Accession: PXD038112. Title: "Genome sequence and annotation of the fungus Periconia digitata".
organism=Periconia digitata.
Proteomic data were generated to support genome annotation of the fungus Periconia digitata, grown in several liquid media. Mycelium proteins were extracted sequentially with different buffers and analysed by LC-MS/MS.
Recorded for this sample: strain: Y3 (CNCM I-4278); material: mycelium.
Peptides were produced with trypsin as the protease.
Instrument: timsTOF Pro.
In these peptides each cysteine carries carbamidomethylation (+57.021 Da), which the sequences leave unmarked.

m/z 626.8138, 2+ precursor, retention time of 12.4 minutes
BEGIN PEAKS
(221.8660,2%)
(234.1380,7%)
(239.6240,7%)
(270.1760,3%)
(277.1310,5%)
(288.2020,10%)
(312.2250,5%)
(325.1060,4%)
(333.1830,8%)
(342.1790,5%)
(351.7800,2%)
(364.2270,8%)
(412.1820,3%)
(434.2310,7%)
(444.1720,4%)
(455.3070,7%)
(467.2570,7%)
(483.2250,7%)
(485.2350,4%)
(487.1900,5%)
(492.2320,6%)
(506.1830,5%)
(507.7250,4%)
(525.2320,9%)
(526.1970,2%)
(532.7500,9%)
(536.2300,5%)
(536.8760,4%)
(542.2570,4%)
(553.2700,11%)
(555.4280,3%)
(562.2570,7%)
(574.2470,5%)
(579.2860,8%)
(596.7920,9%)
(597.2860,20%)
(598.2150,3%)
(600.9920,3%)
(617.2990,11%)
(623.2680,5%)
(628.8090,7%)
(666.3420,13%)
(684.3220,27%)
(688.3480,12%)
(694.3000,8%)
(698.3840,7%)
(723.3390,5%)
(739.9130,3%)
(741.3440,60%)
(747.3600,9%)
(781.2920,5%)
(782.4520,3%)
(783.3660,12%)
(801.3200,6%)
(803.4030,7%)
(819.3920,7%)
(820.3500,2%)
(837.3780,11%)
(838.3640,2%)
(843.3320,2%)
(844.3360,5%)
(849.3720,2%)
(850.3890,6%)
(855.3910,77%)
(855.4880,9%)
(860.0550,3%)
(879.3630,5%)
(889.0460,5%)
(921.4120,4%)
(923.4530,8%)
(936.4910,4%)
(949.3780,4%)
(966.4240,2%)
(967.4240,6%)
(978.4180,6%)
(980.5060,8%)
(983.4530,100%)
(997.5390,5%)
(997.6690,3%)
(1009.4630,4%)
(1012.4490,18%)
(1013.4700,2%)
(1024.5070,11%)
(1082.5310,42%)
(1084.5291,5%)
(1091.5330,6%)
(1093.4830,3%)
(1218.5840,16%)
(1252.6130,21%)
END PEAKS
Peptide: GLVQNGSYTSAR
ID confidence: 0.99
Modified residues: none; Molecular formula: C52H85N17O19; Calculated mass: 1251.6208 Da; Share of listed intensity explained: 50%; Backbone bonds with an ion: 8 of 11; Species: Periconia digitata; Residues the ladder does not order: G1-L2, S10-R12
Interpreted peaks:
983.45  y9
855.39  y8
741.34  y7
1082.53  y10
684.32  y6
1252.61  p
597.29  y5
837.38  y8-H2O
532.75  y10-H2O^2
579.29  y5-H2O
333.18  y3
483.23  y9-H2O^2
819.39  b8
434.23  y4
492.23  y9^2
723.34  y7-H2O
270.18  b3
838.36  y8-NH3
966.42  y9-NH3